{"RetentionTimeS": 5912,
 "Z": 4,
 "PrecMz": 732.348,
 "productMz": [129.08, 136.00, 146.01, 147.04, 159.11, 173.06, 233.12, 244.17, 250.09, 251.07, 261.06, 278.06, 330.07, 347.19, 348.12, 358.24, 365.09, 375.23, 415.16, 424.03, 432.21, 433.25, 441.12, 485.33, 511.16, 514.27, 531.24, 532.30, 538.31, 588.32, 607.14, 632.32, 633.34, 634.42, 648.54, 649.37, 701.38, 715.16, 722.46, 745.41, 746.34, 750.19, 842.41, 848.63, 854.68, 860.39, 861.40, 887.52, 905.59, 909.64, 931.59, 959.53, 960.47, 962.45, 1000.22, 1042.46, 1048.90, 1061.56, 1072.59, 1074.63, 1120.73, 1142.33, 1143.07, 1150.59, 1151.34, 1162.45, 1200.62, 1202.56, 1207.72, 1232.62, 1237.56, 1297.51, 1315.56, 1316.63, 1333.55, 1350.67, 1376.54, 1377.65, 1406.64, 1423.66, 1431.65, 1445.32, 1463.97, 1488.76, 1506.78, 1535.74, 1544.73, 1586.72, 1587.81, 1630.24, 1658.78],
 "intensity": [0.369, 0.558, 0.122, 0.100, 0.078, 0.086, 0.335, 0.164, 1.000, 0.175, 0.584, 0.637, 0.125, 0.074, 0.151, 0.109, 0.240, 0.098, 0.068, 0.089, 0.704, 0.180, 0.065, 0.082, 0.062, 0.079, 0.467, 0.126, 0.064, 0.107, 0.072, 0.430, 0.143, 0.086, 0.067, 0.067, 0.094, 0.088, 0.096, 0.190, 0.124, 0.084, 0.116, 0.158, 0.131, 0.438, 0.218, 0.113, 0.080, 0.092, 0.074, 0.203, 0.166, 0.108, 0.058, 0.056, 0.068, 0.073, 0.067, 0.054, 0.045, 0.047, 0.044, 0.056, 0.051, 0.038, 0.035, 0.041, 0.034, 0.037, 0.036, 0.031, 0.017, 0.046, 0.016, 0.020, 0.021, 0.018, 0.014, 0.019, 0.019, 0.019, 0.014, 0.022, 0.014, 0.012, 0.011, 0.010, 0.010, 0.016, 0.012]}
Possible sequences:
#1 NYSPYYNTIDDLKDQIVDLTVGNNK and an aluminium ion in place of three protons (+23.958 Da), position not fixed by the fragments | 90%
From protein: Keratin, type I cytoskeletal 9 (KRT9, P35527) | Taxon: Homo sapiens | Neutral mass: 2925.363 Da
Explained peaks:
m/z 147.04: y_1
m/z 261.06: y_2
m/z 375.23: y_3
m/z 432.21: y_4
m/z 531.24: y_5
m/z 632.32: y_6
m/z 745.41: y_7
m/z 860.39: y_8
m/z 959.53: y_9
m/z 1072.59: y_10
m/z 1200.62: y_11
m/z 1315.56: y_12
m/z 722.46: y_13^2
m/z 848.63: y_15^2
m/z 962.45: y_17^2
m/z 278.06: b_2
m/z 365.09: b_3
m/z 129.08: y_1-H2O
m/z 244.17: y_2-NH3
m/z 415.16: y_4-NH3
m/z 514.27: y_5-NH3
m/z 842.41: y_8-H2O
m/z 649.37: y_12-H2O^2
m/z 347.19: b_3-H2O
m/z 348.12: b_3-NH3
m/z 607.14: b_5-H2O
m/z 250.09: a_2
m/z 854.68: y_22^3 or b_14-H2O^2
m/z 136.00: immonium Y
m/z 433.25: y_4+i
m/z 532.30: y_5+i
m/z 633.34: y_6+i
m/z 861.40: y_8+i

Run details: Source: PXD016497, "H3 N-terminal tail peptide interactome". The analysed material came from Xenopus laevis. Experimental condition: material: egg extract; extract: biotinylated H3.3 N-terminal tail peptide pull-down, streptavidin beads. Enzyme used for proteolysis: trypsin. Instrument: Orbitrap Fusion, HCD. The fragment scans are low resolution (about ±0.5 m/z).